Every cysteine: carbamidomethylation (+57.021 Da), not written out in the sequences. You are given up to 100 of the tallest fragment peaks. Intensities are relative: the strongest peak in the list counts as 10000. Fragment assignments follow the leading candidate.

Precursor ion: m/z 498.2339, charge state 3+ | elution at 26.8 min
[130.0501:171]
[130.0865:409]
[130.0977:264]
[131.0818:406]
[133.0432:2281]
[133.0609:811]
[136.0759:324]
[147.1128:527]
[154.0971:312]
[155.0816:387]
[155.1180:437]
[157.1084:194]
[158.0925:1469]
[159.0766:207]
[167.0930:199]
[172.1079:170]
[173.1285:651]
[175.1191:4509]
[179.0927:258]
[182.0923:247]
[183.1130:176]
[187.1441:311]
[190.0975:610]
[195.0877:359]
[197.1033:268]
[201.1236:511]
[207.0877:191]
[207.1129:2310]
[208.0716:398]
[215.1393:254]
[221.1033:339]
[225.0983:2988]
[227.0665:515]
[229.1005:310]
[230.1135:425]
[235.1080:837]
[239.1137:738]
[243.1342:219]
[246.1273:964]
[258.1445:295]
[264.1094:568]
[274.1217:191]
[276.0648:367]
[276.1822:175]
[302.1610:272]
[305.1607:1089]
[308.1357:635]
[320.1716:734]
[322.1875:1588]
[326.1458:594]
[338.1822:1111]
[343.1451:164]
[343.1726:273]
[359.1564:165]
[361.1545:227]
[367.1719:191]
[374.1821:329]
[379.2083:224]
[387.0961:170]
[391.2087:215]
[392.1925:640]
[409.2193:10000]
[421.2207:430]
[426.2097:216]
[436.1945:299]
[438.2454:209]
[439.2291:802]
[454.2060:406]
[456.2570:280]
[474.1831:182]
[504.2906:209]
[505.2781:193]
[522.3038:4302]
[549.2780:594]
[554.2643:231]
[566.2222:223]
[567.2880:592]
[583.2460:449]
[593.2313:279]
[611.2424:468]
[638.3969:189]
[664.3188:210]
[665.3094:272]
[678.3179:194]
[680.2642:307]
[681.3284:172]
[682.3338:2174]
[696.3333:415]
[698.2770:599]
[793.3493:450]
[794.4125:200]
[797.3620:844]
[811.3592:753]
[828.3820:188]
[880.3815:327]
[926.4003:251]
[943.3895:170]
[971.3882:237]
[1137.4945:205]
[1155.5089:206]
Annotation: 133.0432 [Imm-C(cam)], 157.1084 [y1-H2O+], 158.0925 [y1-NH3+], 173.1285 [a2+], 175.1191 [y1+], 183.1130 [b2-H2O+], 197.1033 [internal SH-CO], 201.1236 [b2+], 207.0877 [internal SH-H2O], 207.1129 [internal SF-CO], 221.1033 [internal HT-H2O], 225.0983 [internal SH], 230.1135 [internal TQ], 235.1080 [internal SF], 239.1137 [internal HT], 246.1273 [internal CL-CO], 274.1217 [internal CL], 276.0648 [internal DC], 305.1607 [y2-NH3+], 308.1357 [internal SHT-H2O], 320.1716 [b3-H2O+], 322.1875 [y2+], 326.1458 [internal SHT], 338.1822 [b3+], 343.1451 [internal CLS-H2O], 359.1564 [internal TQE], 361.1545 [internal CLS], 367.1719 [internal HTQ], 391.2087 [y3-H2O+], 392.1925 [y3-NH3+], 409.2193 [y3+], 421.2207 [b4-H2O+], 439.2291 [b4+], 454.2060 [internal SHTQ], 474.1831 [internal TQED], 504.2906 [y4-H2O+], 505.2781 [y4-NH3+], 522.3038 [y4+], 549.2780 [b5-H2O+], 567.2880 [b5+], 664.3188 [y5-H2O+], 665.3094 [y5-NH3+], 678.3179 [b6-H2O+], 682.3338 [y5+], 696.3333 [b6+], 793.3493 [b7-H2O+], 797.3620 [y6+], 811.3592 [b7+], 926.4003 [y7+], 943.3895 [a8+], 971.3882 [b8+], 1137.4945 [y9-H2O+], 1155.5089 [y9+]
Likeliest peptide: ISHTQEDCLSFR (very strong, 99%)
Modified residues: only the fixed ones | Chemical formula: C62H97N19O22S | Monoisotopic mass: 1491.6776 Da | Precursor mass error: +1.5 ppm | Explained intensity: 77% | Bonds covered: 10 of 11 | Protein: Complement C3 (C3, A0A9L0RG95) | Location: 1524-1535 | Observed mass: 1491.680 Da | Residues whose order the peaks leave open: I1-S2

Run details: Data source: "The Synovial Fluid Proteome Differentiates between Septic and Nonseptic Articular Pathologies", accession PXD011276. The sample was taken from Equus caballus. Sample conditions: material: synovial fluid; health: osteoarthritis; extract: ProteoMiner low-abundance protein enrichment, on-bead tryptic digest. Digest: trypsin. Recorded on Q Exactive.